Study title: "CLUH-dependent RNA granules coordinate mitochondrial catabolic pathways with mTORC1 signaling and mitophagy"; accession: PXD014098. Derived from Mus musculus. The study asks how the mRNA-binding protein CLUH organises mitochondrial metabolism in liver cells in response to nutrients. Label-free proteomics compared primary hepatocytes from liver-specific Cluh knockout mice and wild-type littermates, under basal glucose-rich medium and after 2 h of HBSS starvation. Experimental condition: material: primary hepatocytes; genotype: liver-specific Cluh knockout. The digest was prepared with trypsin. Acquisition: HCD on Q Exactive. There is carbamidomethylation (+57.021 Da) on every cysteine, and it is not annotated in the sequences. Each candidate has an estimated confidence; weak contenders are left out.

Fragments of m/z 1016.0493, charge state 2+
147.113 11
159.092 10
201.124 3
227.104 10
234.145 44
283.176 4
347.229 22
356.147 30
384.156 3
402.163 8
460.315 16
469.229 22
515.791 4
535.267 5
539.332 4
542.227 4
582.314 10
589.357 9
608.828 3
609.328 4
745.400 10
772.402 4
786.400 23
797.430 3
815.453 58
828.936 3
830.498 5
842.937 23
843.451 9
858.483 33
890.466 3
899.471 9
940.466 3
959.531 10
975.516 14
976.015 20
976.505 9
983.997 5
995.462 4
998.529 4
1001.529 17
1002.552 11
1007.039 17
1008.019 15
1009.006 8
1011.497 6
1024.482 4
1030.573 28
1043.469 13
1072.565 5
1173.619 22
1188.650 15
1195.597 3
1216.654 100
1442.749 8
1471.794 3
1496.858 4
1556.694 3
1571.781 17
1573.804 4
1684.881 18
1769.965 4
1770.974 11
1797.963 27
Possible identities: {"YRQSPLITAWPEELISK": "99%"}
Modifications: none
Theoretical neutral mass: 2030.0837 Da
Precursor error: +0.2 ppm
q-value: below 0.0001
From protein: GDH/6PGL endoplasmic bifunctional protein (H6pd, Q8CFX1)
Protein positions: 548-564
Species: Mus musculus
Observed mass: 2030.084 Da
Order not shown by the fragments: Y1-S4, P5-L6, P11-E12
Identified fragments:
y1 147.113
immonium W 159.092
internal IS 201.124
internal PE 227.104
y2 234.145
y3 347.229
internal PEE 356.147
y4 460.315
internal PEEL 469.229
b9(2+) 515.791
b4 535.267
internal WPEE 542.227
internal PEELI 582.314
y5 589.357
b10(2+) 608.828
b10(2+) M+1 609.328
b6 745.400
b13(2+) 786.400
y7-H2O 797.430
y7 815.453
b14(2+) 842.937
b7 858.483
b15-H2O(2+) 890.466
b15(2+) 899.471
b8 959.531
y8 1001.529
parent-H2O(2+) 1007.039
b9 1030.573
y9 1072.565
y10 1173.619
a10 1188.650
b10 1216.654
b12 1442.749
y13 1496.858
b13 1571.781
b14 1684.881
a15 1769.965
b15 1797.963